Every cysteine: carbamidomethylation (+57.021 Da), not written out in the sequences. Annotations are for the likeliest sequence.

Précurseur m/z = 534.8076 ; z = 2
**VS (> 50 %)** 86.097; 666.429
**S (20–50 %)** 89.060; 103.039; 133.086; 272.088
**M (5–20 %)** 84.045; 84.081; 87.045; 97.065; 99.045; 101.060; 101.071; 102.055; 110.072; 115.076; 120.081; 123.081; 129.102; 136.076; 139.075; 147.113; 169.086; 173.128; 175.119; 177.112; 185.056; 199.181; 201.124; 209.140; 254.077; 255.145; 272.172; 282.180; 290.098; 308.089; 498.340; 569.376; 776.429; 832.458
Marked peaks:
175.119 y1 +R
272.172 y2 +P
498.340 y4 +LL
569.376 y5 +A
666.429 y6 +P
290.098 b3 +DSS
255.145 y2-NH3
185.056 b2-H2O
272.088 b3-H2O
173.128 SL-CO internal
201.124 SL internal
282.180 LPA internal
86.097 imm L/I
Assignment: DSSLPALLPR, 99%
Modifications: none
Calculated monoisotopic mass: 1067.5975 Da
Precursor error: +2.9 ppm
Share of listed intensity explained: 49%
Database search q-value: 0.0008
Protein: Proline rich basic protein 1 (Prob1, A0A087WR45)
Location: 492-501
Taxon: Mus musculus
Observed mass: 1067.601 Da
Order taken from the database: D1-S3

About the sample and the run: Species listed for the study: Homo sapiens and Mus musculus. Experimental condition: strain: C2 myotubes; material: myotube lysate pull-down eluate (gel band). Protease: trypsin. Measured on Q Exactive. Multiply charged fragments may be listed at their singly charged m/z, since the data were charge-deconvoluted.